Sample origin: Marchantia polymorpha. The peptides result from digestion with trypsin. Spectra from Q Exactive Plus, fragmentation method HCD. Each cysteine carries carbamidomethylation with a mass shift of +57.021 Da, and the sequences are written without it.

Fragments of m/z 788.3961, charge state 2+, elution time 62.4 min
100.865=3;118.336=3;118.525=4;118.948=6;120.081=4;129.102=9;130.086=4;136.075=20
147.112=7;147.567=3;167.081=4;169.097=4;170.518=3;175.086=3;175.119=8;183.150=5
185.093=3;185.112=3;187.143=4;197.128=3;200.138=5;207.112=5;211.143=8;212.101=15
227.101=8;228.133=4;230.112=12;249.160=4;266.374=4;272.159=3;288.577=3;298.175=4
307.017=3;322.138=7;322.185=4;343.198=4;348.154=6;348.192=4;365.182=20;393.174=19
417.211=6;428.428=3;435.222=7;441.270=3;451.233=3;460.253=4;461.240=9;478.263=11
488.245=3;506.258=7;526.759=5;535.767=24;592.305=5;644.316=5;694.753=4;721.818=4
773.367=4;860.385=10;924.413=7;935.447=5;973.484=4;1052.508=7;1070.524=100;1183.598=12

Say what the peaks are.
{"147.112": "y(1)+", "644.316": "y(5)+", "773.367": "y(6)+", "860.385": "y(7)+", "973.484": "y(8)+", "1070.524": "y(9)+", "535.767": "y(9)++", "1183.598": "y(10)+", "592.305": "y(10)++", "230.112": "b(3)+", "393.174": "b(4)+", "506.258": "b(5)+", "129.102": "y(1)-H2O+", "130.086": "y(1)-NH3+", "1052.508": "y(9)-H2O+", "526.759": "y(9)-H2O++", "212.101": "b(3)-H2O+", "488.245": "b(5)-H2O+", "365.182": "a(4)+", "478.263": "a(5)+", "183.150": "int(LP-CO)", "211.143": "int(LP)", "298.175": "int(PLS)", "322.138": "int(SAY)", "348.192": "int(AYL)", "435.222": "int(SAYL)", "136.075": "Imm-Y"}

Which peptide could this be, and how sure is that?
ASAYLPLSESCIHK (99%)

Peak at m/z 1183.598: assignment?
At m/z 1183.598 the ion is y(10)+, which denotes the last 10 residues (LPLSESCIHK), charge 1+.

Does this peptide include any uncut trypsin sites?
Missed cleavages: none.

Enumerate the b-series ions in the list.
b3, b4 and b5.